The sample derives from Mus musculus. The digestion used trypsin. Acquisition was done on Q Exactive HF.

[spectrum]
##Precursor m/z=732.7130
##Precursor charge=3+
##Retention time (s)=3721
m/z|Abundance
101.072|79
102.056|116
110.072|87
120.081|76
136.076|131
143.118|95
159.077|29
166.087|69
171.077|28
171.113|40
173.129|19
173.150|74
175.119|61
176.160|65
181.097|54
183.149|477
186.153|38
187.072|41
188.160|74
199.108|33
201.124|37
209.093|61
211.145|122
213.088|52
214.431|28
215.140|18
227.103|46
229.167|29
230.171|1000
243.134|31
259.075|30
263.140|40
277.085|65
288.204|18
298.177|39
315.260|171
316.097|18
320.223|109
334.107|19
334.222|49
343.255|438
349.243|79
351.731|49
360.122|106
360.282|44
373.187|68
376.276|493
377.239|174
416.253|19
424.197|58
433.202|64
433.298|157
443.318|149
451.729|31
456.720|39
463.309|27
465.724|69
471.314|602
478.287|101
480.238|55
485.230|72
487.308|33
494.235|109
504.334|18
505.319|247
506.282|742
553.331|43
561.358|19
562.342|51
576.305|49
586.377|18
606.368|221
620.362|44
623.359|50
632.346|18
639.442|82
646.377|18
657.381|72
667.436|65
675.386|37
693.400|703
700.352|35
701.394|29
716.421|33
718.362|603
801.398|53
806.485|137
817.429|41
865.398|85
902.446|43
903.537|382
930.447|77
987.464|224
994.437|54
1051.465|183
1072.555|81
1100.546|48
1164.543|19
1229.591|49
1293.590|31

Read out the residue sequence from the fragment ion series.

The 3+ precursor at m/z 732.7130 corresponds to a neutral mass of 2195.117 Da.

Stepping through the y ions from the C-terminus, beginning from water plus a proton (19.018):
y1 376.276: +357.258 = K(+229.16)
y2 505.319: +129.043 = E
y3 606.368: +101.049 = T
y4 693.400: +87.032 = S
y5 806.485: +113.085 = L/I
y6 903.537: +97.052 = P
Mass difference, last y ion to MH+: 1292.59 = residues not identified by this step

b ladder, starting at 1.007 for a proton, read from the N-terminus:
b1 377.239: +376.232 = F with the terminal +229.16
b2 506.282: +129.043 = E
b4 718.362: +212.080 = a gap that could be D + P
b5 865.398: +147.036 = M(+15.99)
b6 994.437: +129.039 = E
b7 1051.465: +57.028 = G
b8 1164.543: +113.078 = L/I
b9 1293.590: +129.047 = E

Combined: [+229.1629]-FE<212.080>M[+15.9949]EGLEPLSTEK[+229.1629]. These steps give only the mass of each gap. Leu and Ile weigh the same, so both are written L.

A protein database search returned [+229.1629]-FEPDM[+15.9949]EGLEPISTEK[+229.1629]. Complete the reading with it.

The gap of 212.080 is PD, calculated 212.080.
Peptide mass: 2195.107 Da (calculated).

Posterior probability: 99%
Peak labels: 102.056 -> imm(E), 120.081 -> imm(F), 230.171 -> tag ion, 298.177 -> int PIS, 316.097 -> int M[+15.9949]EG-H2O, 334.107 -> int M[+15.9949]EG, 349.243 -> a1, 360.122 -> int PDM[+15.9949], 376.276 -> y1, 377.239 -> b1, 478.287 -> a2, 487.308 -> y2-H2O, 505.319 -> y2, 506.282 -> b2, 606.368 -> y3, 675.386 -> y4-H2O, 693.400 -> y4, 700.352 -> b4-H2O, 718.362 -> b4, 801.398 -> b5-CH4SO, 806.485 -> y5, 865.398 -> b5, 903.537 -> y6, 930.447 -> b6-CH4SO, 987.464 -> b7-CH4SO, 994.437 -> b6, 1051.465 -> b7, 1100.546 -> b8-CH4SO, 1164.543 -> b8, 1229.591 -> b9-CH4SO, 1293.590 -> b9